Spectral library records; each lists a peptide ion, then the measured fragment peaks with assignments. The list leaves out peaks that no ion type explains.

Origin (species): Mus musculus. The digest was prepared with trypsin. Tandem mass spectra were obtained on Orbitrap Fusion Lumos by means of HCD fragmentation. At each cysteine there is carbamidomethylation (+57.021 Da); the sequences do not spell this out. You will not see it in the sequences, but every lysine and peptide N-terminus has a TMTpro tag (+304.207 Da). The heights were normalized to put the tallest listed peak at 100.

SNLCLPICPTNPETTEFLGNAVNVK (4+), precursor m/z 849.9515
120.081 14 immonium F
183.149 18 internal LP-28
211.144 16 internal LP
214.119 7 internal VN
305.215 10 cleaved tag
313.151 8 internal PTN
371.174 22 internal CLP
451.320 100 y1
473.181 10 internal CPTN
506.289 23 b2
550.388 24 y2
619.373 35 b3
664.431 58 y3
683.320 7 internal PICPTN
751.407 10 a4
763.504 20 y4
779.405 63 b4
834.537 10 y5
864.495 12 a5
892.489 86 b5
1005.598 14 y7
1102.625 21 b7
1262.666 15 b8
Estimated confidence: very high, 99%

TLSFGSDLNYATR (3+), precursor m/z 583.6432
120.081 100 immonium F
136.076 10 immonium Y
175.119 16 y1
201.123 8 internal LS
207.113 11 internal SF-28
228.135 5 internal LN
235.108 6 internal SF
276.166 13 y2
305.214 9 cleaved tag
330.178 5 y3-17
347.204 27 y3
406.262 36 b1
491.352 6 a2
501.337 6 b2-18
510.268 32 y4
519.347 46 b2
578.384 10 a3
588.368 59 b3-18
606.379 90 b3
607.285 10 y5-17
624.311 59 y5
725.453 7 a4
735.436 8 b4-18
737.395 39 y6
753.449 12 b4
810.471 13 b5
852.423 22 y7
939.453 21 y8
978.465 11 y9-18
996.477 38 y9
1012.527 25 b7
1143.543 5 y10
Estimated confidence: very high, 99%

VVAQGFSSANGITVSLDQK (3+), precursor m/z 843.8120
120.081 56 immonium F
173.129 15 internal TV-28
201.123 15 internal TV
305.215 26 cleaved tag
376.287 15 a1
404.283 63 b1
451.320 74 y1
503.352 66 b2
562.352 20 y2-17
574.389 67 b3
579.380 64 y2
694.407 82 y3
702.449 76 b4
759.470 100 b5
807.488 26 y4
878.545 13 a6
894.523 78 y5
906.539 65 b6
975.564 12 b7-18
1062.589 17 b8-18
1080.603 16 b8
1094.638 43 y7
1133.627 14 b9-18
1151.639 20 b9
1264.748 10 y9
1322.693 11 b11
Estimated confidence: very high, 99%